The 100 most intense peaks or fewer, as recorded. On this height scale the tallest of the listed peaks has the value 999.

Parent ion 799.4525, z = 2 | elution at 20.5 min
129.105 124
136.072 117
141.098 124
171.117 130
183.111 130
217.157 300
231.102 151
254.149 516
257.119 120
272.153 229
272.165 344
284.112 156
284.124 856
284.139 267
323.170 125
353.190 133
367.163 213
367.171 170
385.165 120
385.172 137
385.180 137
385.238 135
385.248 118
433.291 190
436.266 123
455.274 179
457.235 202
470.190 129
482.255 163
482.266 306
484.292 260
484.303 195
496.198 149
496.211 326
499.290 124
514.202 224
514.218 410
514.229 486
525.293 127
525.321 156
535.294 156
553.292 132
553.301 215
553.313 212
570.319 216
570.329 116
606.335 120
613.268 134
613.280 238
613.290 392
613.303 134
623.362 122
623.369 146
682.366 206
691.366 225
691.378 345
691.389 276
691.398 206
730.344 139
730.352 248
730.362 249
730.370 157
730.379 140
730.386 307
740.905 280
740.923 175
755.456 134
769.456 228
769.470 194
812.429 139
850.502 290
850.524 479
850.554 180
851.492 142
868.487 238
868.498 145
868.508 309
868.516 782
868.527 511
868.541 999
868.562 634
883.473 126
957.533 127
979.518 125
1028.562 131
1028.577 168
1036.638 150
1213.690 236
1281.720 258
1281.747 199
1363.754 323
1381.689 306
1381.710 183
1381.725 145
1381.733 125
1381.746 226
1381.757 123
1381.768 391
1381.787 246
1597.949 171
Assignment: IGTLNAAKVPADTEVV (confidence 0.99)
Modifications: none
Intensity explained: 33%
Bonds covered: 11 of 15
Neutral mass: 1596.890 Da
Stretches of unproven order: I1-G2, P10-A11, D12-E14
Assignments:
ion	m/z
y2 +VV	217.16
y7	730.36
y9 +KV	957.53
y10 +A	1028.56
y12 +NA	1213.69
b2 +IG	171.12
b3 +T	272.17
b4 +L	385.25
b5 +N	499.29
b6 +A	570.33
b8 +AK	769.46
b8(2+)	385.24
b9 +V	868.53
b11 +PA	1036.64
b14 +DTE	1381.73
b14(2+)	691.37
b15(2+) +V	740.91
b3-H2O	254.15
b5-NH3	482.27
b6-NH3	553.30
b7-H2O	623.36
b9-H2O	850.52
b9-NH3	851.49
b14-H2O	1363.75
b14-H2O(2+)	682.37
int(PAD)	284.12
int(PADT)	385.17
int(PADTE)	514.22
int(PADTEV)	613.29

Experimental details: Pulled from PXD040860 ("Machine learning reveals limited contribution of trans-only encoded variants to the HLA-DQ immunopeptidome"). The biological material was derived from Homo sapiens. Sample details: run type: fraction series; strain: IHW09063; material: HLA-homozygous B lymphoblastoid cells; medium: RPMI with 15% fetal bovine serum and sodium pyruvate; extract: HLA-DQ-bound peptides (SPVL3 antibody affinity eluate); fraction: RP-HPLC fraction 20. No digest: the peptides were measured without adding a protease. Acquisition instrument: TripleTOF 5600.